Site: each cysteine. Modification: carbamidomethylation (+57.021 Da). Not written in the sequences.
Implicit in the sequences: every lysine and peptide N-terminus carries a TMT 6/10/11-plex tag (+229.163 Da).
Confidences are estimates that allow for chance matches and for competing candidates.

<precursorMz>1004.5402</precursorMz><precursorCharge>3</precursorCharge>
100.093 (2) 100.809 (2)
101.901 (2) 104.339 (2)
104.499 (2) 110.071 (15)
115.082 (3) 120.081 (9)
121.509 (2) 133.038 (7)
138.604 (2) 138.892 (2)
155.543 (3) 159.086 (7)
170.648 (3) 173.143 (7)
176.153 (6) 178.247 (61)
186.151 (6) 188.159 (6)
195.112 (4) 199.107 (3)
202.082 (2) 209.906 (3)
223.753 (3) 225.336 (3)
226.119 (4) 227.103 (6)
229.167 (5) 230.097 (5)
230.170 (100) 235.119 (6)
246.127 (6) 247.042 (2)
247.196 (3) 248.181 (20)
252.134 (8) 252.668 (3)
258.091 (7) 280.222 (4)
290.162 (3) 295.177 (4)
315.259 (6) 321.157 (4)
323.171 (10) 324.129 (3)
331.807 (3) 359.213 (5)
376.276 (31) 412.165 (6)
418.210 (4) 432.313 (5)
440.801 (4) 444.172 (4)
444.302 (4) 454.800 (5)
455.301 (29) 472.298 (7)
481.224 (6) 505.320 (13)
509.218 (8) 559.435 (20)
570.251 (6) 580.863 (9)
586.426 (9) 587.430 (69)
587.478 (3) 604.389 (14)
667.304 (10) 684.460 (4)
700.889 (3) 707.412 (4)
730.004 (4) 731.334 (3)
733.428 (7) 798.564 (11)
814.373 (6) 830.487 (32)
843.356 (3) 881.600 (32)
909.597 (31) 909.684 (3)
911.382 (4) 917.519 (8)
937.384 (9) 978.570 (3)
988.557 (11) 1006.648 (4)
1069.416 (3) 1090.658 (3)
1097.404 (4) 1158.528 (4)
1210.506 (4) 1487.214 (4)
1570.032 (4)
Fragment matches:
y1 376.276
y2 505.320
y3 604.389
y4 733.428
y5 830.487
y6 917.519
y7 988.557
b1 587.430
b4 909.597
b4++ 455.301
b5 1006.648
b7++ 580.863
b9-NH3++ 700.889
a1 559.435
a4 881.600
int. PPG 252.134
int. PPQ 323.171
int. PGPC 412.165
int. PCW 444.172
int. PPGPC 509.218
imm F 120.081
whole tag 230.170
Interpretation: KPPQPPGPCWFCLASPEVEK (near certain)
Mods: only the fixed ones; Chemical formula: C130[13C]12H218N29[15N]3O35S2; Error: -1.0 ppm; Intensity explained: 53%; Bonds covered: 11 of 19; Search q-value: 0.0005; Protein match: CWF19-like protein 1 (CWF19L1, Q69YN2); Location: 320-339; Precursor neutral mass: 3010.599 Da; Residues whose order the peaks leave open: P2-Q4, P6-G7, P8-L13

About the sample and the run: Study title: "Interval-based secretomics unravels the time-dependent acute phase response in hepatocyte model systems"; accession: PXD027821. Organism: Homo sapiens. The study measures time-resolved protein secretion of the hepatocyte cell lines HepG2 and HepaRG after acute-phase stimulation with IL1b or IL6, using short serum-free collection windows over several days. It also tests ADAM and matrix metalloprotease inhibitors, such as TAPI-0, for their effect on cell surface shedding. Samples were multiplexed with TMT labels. Sample conditions: material: secretome (cell culture supernatant). Digestion was done with trypsin. The instrument was Q Exactive.